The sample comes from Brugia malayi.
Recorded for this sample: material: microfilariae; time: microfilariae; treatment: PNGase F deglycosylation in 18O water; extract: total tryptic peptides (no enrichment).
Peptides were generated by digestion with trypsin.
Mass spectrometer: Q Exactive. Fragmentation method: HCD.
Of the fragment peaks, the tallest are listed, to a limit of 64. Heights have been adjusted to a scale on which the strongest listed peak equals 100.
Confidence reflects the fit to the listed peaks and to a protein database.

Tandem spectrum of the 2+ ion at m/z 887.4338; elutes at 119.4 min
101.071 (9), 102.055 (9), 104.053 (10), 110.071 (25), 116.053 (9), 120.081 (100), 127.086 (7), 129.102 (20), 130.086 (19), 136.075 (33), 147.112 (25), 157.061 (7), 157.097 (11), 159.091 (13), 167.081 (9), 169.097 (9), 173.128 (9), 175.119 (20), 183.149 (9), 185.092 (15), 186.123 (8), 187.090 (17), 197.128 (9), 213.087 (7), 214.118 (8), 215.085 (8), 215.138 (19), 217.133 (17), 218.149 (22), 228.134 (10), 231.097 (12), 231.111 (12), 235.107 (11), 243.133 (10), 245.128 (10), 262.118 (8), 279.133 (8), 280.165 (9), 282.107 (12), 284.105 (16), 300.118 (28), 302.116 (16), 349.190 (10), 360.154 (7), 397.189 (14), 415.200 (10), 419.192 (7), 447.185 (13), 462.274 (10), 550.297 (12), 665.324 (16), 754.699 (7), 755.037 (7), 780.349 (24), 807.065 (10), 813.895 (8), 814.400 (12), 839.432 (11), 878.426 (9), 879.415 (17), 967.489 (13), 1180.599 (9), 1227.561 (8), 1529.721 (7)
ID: FPSDFNVQFTELMAK
Confidence: high
Molecular formula: C82H120N18O24S | Calculated mass: 1772.8444 Da | Share of listed intensity explained: 44% | Bond coverage: 10 of 14 | Residues whose order the peaks leave open: S3-D4, N6-V7, F9-E11
Fragment assignments: 101.071 = imm. Q, 102.055 = imm. E, 104.053 = imm. M, 120.081 = imm. F, 129.102 = y1-H2O, 130.086 = y1-NH3, 147.112 = y1, 217.133 = a2, 218.149 = y2, 245.128 = b2, 282.107 = internal PSD-H2O, 300.118 = internal PSD, 349.190 = y3, 419.192 = a4, 447.185 = b4, 462.274 = y4, 813.895 = y14 2+, 814.400 = y14 2+ iso1, 839.432 = y7, 878.426 = p-H2O 2+, 967.489 = y8, 1180.599 = y10, 1529.721 = y13